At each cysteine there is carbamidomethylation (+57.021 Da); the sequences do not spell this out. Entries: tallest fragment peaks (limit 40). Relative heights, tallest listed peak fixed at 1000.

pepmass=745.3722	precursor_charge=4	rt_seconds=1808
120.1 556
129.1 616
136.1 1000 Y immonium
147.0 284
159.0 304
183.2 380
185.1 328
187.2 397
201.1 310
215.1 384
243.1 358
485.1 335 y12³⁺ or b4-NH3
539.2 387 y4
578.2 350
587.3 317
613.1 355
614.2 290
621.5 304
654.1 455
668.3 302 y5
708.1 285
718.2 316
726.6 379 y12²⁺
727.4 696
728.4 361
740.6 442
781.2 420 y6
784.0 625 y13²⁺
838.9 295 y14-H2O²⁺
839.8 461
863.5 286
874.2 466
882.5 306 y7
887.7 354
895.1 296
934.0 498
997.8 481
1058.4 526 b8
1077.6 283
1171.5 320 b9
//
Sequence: KIYPDYYDIIQNPIDMNTIEHNIR
ID confidence: 90%
Other possibilities: none in contention
PTMs: none | Monoisotopic mass: 2977.4644 Da | Share of listed intensity explained: 30% | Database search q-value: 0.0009 | Measured neutral mass: 2977.460 Da

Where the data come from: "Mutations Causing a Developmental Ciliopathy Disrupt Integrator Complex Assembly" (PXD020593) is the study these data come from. Species in the dataset: Drosophila melanogaster and Homo sapiens. Conditions of this sample: strain: S2. Proteolysis: trypsin. Note that the instrument was Orbitrap Fusion. Fragment masses are of low resolution, good to about 0.5 m/z.